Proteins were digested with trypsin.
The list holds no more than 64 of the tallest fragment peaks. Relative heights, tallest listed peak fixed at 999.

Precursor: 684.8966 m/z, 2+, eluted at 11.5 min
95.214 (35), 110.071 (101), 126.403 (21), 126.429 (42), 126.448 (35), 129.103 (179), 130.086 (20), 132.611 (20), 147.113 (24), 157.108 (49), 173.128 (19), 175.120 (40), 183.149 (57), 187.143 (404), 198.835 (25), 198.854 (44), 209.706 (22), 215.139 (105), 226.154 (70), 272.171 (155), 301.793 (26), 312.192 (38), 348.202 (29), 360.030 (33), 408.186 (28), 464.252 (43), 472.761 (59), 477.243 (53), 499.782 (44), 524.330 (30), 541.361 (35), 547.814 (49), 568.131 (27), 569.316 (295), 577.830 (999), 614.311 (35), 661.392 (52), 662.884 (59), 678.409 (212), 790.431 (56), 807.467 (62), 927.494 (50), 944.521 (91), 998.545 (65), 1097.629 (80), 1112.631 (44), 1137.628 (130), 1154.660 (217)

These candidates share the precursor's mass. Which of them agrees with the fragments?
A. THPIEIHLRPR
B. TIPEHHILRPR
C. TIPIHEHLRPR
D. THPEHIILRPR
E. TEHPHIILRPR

C

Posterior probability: 99%
Matched peaks:
y9^2 577.83
a2 187.14
y9-NH3^2 569.32
y9 1154.66
y5 678.41
y2 272.17
y9-NH3 1137.63
b2 215.14
immonium H 110.07
y7 944.52
b9 1097.63
y6 807.47
y7^2 472.76
y6-NH3 790.43
internal PIHE 477.24
y5-NH3 661.39
y7-NH3 927.49
y1-H2O 157.11
y7-NH3^2 464.25
y1 175.12
b3 312.19
y4 541.36
internal PIHEH 614.31
y4-NH3 524.33
internal PIH 348.20